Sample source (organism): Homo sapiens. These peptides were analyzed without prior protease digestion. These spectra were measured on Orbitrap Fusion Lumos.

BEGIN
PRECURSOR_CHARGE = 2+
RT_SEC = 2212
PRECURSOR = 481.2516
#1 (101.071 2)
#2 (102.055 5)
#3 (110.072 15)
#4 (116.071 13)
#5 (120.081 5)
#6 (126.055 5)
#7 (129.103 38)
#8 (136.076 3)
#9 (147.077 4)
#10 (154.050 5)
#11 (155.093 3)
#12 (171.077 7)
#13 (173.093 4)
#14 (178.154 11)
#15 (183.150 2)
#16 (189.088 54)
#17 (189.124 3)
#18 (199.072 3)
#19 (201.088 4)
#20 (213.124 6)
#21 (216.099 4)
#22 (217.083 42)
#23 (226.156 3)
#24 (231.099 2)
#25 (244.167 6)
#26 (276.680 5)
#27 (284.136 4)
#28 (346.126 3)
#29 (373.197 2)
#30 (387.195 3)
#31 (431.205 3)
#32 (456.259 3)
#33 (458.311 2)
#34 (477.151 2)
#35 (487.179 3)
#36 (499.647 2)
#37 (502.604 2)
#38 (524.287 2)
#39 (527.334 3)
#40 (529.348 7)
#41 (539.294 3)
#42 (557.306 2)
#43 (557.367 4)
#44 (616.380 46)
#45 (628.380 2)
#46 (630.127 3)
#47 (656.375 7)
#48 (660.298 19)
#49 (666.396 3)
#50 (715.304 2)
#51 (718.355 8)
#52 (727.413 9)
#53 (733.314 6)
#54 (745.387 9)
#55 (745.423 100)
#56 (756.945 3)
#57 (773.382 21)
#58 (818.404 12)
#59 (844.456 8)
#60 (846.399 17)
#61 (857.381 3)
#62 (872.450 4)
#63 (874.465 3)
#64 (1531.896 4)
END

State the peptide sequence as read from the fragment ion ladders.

The 2+ precursor at m/z 481.2516 corresponds to a neutral mass of 960.489 Da.

y series, C-terminal end first, starting from the mass of water plus a proton (19.018):
y2 189.124: +170.106 = a gap consistent with A + V, or G + L/I
y4 458.311: +269.187 = a gap consistent with L/I + R
y5 529.348: +71.037 = A
y6 616.380: +87.032 = S
y7 745.423: +129.043 = E
y8 874.465: +129.042 = E
Intact peptide (MH+) less the final y ion: 87.03 = S

The b series goes from the N-terminus, and its starting value is a proton (1.007):
b2 217.083: +216.076 = a gap consistent with C + L/I, or D + T, or E + S
b3 346.126: +129.043 = E
b 660.298: +314.172 = a gap consistent with K + W
b 773.382: +113.084 = L/I
b 872.450: +99.068 = V
From the last b ion to the whole peptide (MH+ - H2O): 71.04 = A

Joining the ladders at b 660.298 and y 458.311: 156.11 = R

This spectrum was matched to SEESARLVA, which has a computed mass of 960.488 Da. Note that the steps do not separate L from I.

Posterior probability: 0.99
Peak annotations:
ion	m/z
y2+	189.12
y4+	458.31
y5+	529.35
y6+	616.38
y7+	745.42
y8+	874.47
b2+	217.08
b3+	346.13
b6+	660.30
b7+	773.38
b7++	387.20
b8+	872.45
y7-H2O+	727.41
b2-H2O+	199.07
a2+	189.09
a7+	745.39
a8+	844.46
immonium E	102.06